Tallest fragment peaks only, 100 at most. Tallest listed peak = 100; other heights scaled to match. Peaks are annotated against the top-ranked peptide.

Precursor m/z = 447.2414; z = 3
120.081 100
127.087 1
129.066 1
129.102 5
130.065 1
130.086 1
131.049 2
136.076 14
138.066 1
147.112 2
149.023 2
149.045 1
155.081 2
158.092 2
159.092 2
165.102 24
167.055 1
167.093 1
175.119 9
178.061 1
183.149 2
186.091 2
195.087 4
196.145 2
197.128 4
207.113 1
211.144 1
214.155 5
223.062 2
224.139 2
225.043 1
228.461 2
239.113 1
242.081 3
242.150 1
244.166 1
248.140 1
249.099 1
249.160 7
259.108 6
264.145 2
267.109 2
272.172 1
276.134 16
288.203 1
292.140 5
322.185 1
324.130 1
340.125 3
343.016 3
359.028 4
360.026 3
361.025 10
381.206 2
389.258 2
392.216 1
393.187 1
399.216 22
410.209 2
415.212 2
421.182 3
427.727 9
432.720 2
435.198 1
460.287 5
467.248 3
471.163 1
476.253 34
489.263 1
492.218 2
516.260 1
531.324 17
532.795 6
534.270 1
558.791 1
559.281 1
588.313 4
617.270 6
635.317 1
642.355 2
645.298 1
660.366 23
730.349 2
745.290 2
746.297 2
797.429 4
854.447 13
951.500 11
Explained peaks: 120.081 = Imm-F; 127.087 = internal PG-CO; 155.081 = internal PG; 158.092 = y1-NH3+; 167.093 = internal GH-CO; 175.119 = y1+; 183.149 = internal LP-CO; 195.087 = internal GH; 211.144 = internal LP; 214.155 = internal QL-CO; 239.113 = internal HE-CO; 242.150 = internal QL; 248.140 = a2+; 249.099 = internal HE-H2O; 259.108 = b2-NH3+; 267.109 = internal HE; 276.134 = b2+; 288.203 = y2+; 292.140 = internal PGH; 324.130 = internal GHE; 399.216 = y7++; 421.182 = internal PGHE; 427.727 = y8++; 460.287 = y4+; 467.248 = y9-H2O++; 476.253 = y9++; 492.218 = internal PGHEA; 531.324 = y5+; 532.795 = y10++; 588.313 = y11-NH3++; 642.355 = y6-H2O+; 660.366 = y6+; 797.429 = y7+; 854.447 = y8+; 951.500 = y9+
Call: FQLPGHEAATLR
P(correct): 0.99
Modifications: none
Elemental formula: C60H94N18O17
Error: -1.5 ppm
Explained intensity: 69%
Backbone bonds with an ion: 9 of 11
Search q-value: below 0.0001
Source protein: Zinc finger and BTB domain-containing protein 12 (ZBTB12, Q9Y330)
Residues: 10-21
Observed mass: 1338.702 Da
Residues whose order the peaks leave open: F1-Q2, A9-T10

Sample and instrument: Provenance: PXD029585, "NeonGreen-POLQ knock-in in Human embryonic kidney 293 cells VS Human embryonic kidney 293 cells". The sample derives from Homo sapiens. Proteins were cut into peptides with trypsin. Data were collected with HCD fragmentation on Orbitrap Exploris 480.